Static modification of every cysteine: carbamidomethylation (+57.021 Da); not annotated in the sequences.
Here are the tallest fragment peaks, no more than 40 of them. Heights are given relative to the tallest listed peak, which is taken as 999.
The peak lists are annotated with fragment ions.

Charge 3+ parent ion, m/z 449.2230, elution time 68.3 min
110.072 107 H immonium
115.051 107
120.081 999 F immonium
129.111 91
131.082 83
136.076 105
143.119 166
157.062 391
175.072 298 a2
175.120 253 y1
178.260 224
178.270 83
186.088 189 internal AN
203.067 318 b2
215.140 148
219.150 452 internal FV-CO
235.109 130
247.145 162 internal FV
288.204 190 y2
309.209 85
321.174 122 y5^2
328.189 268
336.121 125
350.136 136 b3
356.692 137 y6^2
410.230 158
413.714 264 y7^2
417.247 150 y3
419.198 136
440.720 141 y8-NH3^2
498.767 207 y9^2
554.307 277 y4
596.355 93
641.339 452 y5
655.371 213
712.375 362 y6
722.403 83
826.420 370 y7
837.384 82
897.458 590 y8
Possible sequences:
1) SDFVANASHELR	0.99
Calculated mass: 1344.6422 Da
Precursor mass error: +3.7 ppm
Matched intensity: 69%
Bonds covered: 10 of 11
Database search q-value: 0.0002
Source protein: histidine kinase (phoR, Q2KCV9)
Location: 149-160
Neutral mass: 1344.647 Da
Order not shown by the fragments: S1-D2

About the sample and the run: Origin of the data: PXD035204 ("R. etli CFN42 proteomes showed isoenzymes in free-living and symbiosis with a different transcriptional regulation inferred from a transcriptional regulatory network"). The sample is from Rhizobium etli CFN 42. Experimental condition: strain: CFN42; material: bacteroids from root nodules; setting: symbiosis with Phaseolus vulgaris; time: 18 days post-inoculation. The peptides come from proteins digested with trypsin. MS instrument: LTQ | fragmentation: HCD.